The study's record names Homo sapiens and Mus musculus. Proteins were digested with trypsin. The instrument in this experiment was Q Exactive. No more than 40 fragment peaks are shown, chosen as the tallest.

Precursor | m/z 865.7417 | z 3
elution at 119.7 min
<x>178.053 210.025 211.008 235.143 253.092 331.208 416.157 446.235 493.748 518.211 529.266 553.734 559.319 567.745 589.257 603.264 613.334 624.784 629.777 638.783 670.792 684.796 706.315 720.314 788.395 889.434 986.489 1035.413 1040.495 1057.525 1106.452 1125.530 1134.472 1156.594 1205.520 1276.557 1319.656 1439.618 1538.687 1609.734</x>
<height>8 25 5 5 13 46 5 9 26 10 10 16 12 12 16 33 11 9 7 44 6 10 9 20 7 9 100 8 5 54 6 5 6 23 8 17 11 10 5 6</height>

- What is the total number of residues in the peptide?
  Residue count: 24.

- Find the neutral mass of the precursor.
  Neutral mass: 2594.203 Da; formula: (m/z − 1.00728) × 3.

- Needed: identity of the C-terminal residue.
  That is arginine (R).

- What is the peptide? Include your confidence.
  DHYKDFGGDVAAYVAPTNDLN(+0.98)GVR
Est. probability: 99%

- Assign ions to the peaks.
  253.09 -> b2, 331.21 -> y3, 416.16 -> b3, 446.24 -> y4, 493.75 -> y9²⁺, 518.21 -> b9²⁺, 529.27 -> y10²⁺, 559.32 -> y5, 567.75 -> b10²⁺, 603.26 -> b11²⁺, 629.78 -> b12-H2O²⁺, 638.78 -> b12²⁺, 720.31 -> b13²⁺, 788.40 -> y7, 889.43 -> y8, 986.49 -> y9, 1035.41 -> b9, 1040.50 -> y10-NH3, 1057.53 -> y10, 1156.59 -> y11, 1205.52 -> b11, 1276.56 -> b12, 1319.66 -> y12, 1439.62 -> b13, 1538.69 -> b14, 1609.73 -> b15

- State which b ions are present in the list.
  b2, b3, b9, b10, b11, b12, b13, b14 and b15.

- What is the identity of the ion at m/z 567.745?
  Peak at m/z 567.745, assigned b10²⁺: the first 10 residues (DHYKDFGGDV), charge 2+.

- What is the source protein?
  Clustered mitochondria protein homolog (CLUH, O75153, Homo sapiens), residues 434 to 457; the same sequence is also encoded elsewhere (other genes: 1).